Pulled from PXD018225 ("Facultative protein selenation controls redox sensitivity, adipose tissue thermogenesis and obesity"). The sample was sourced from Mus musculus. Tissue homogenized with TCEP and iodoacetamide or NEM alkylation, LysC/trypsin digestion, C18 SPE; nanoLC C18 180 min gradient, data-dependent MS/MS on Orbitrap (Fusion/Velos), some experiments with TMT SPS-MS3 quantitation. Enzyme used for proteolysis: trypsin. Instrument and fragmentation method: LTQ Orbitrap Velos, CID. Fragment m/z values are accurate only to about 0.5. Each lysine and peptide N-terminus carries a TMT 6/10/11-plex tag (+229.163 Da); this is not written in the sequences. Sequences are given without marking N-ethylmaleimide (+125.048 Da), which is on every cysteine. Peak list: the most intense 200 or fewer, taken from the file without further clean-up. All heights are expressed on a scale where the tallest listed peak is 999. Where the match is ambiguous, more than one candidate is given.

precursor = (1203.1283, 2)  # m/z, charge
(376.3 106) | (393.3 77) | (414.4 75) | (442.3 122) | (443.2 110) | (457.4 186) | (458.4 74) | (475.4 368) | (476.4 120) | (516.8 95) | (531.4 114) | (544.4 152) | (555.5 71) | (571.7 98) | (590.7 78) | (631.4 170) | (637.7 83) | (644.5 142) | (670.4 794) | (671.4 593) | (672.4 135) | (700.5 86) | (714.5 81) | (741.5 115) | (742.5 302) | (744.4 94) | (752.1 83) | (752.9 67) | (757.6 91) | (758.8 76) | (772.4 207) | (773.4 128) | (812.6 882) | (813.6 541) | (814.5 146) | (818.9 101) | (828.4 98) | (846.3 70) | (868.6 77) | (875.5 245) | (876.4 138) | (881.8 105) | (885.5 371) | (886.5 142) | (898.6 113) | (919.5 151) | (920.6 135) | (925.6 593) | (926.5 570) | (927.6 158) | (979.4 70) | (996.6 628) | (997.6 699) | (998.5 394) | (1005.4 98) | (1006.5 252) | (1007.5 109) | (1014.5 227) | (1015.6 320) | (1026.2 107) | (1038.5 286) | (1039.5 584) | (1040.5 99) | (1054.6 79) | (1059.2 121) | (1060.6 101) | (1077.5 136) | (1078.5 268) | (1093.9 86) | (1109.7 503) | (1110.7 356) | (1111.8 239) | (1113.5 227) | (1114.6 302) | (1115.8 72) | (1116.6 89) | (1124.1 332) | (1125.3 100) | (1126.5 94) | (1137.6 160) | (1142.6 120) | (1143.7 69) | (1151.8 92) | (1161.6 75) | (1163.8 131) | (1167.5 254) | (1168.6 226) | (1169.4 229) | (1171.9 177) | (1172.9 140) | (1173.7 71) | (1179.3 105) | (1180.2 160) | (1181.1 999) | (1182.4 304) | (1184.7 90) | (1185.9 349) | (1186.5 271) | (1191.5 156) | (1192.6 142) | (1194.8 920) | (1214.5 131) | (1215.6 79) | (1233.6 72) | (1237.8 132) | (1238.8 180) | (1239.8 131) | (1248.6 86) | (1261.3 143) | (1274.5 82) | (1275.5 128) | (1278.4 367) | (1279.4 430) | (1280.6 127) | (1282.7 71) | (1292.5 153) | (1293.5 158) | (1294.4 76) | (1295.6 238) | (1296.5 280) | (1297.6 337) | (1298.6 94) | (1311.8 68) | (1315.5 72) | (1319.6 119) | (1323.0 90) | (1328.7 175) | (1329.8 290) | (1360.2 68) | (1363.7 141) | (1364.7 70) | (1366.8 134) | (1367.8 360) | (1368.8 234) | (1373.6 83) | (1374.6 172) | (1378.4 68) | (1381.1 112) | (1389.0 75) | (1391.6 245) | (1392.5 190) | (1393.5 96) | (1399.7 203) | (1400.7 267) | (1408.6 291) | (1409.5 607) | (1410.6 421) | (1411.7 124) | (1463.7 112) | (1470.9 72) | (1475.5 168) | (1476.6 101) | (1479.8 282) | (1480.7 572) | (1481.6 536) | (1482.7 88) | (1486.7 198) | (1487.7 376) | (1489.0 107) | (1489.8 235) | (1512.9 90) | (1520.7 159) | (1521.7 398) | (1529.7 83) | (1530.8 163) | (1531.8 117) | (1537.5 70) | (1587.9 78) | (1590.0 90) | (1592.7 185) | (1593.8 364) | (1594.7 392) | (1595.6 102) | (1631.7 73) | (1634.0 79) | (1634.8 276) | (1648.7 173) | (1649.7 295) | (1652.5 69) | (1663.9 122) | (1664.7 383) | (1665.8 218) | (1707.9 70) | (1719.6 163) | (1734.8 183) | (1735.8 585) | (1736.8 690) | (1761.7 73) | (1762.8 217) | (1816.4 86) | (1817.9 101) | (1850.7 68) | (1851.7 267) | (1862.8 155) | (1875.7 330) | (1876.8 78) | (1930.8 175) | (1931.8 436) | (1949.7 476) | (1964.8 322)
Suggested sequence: INSCFSANTVEQIIENLR (probable)
Mods: only the fixed ones | Formula: C101[13C]4H170N27[15N]O34S | Calculated monoisotopic mass: 2404.2260 Da | Precursor error: +6.7 ppm | Share of listed intensity explained: 13% | Protein: 3-hydroxyisobutyryl-CoA hydrolase, mitochondrial (Hibch, Q8QZS1) | Residues: 267-284 | Organism: Mus musculus | Precursor neutral mass: 2404.242 Da | Order not fixed by the main ion series: I1-N2, E15-R18
Peak assignments: b2+ (457.4), b2+ M+1 (458.4), y4+ (531.4), b3+ (544.4), y5+ (644.5), y6+ (757.6), b4+ (772.4), b4+ M+1 (773.4), y7-NH3+ (868.6), y7+ (885.5), y7+ M+1 (886.5), b5+ (919.5), b6+ (1006.5), b6+ M+1 (1007.5), y8+ (1014.5), b7-NH3+ (1060.6), b7+ (1077.5), y9+ (1113.5), b8-H2O+ (1173.7), b8+ (1191.5), b8+ M+1 (1192.6), b9-H2O+ (1274.5), b9-NH3+ (1275.5), b9+ (1292.5), y11-NH3+ (1311.8), y11+ (1328.7), b10-H2O+ (1373.6), b10+ (1391.6), b10+ M+1 (1392.5), y12+ (1399.7), y13+ (1486.7), b11+ (1520.7), b12-NH3+ (1631.7), y14+ (1634.0), b12+ (1648.7), b13+ (1761.7)